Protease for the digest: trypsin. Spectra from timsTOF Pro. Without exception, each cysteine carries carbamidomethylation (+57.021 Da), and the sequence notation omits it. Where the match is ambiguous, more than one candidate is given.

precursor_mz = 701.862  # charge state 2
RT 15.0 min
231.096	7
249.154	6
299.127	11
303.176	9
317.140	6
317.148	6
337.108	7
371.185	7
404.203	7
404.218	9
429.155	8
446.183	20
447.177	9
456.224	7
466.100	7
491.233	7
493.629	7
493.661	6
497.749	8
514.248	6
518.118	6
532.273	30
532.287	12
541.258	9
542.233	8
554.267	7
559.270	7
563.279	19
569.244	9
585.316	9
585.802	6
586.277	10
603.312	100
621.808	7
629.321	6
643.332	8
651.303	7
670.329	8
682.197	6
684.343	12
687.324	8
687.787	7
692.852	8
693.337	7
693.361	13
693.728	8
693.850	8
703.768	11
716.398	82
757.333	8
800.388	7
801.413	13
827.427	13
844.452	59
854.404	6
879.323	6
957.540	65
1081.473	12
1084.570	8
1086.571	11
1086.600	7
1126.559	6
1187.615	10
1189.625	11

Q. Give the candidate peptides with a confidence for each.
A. TNTELQIAQTQR [near certain]

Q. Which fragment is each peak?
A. 231.096 -> TE internal, 299.127 -> b3-H2O+, 303.176 -> y2+, 317.148 -> b3+, 404.218 -> y3+, 429.155 -> b4-NH3+, 446.183 -> b4+, 532.287 -> y4+, 541.258 -> b5-H2O+, 542.233 -> b5-NH3+, 559.270 -> b5+, 585.316 -> y5-H2O+, 585.802 -> y10-NH3++, 603.312 -> y5+, 687.324 -> b6+, 692.852 -> p-H2O++, 693.361 -> p-NH3++, 716.398 -> y6+, 827.427 -> y7-NH3+, 844.452 -> y7+, 854.404 -> b8-NH3+, 957.540 -> y8+, 1086.600 -> y9+, 1187.615 -> y10+

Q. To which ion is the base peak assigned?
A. At m/z 603.312 the ion is y5+, which denotes the last 5 residues (AQTQR), charge 1+.

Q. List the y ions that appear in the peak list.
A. y2, y3, y4, y5, y6, y7, y8, y9 and y10.

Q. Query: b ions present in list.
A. b3, b4, b5 and b6.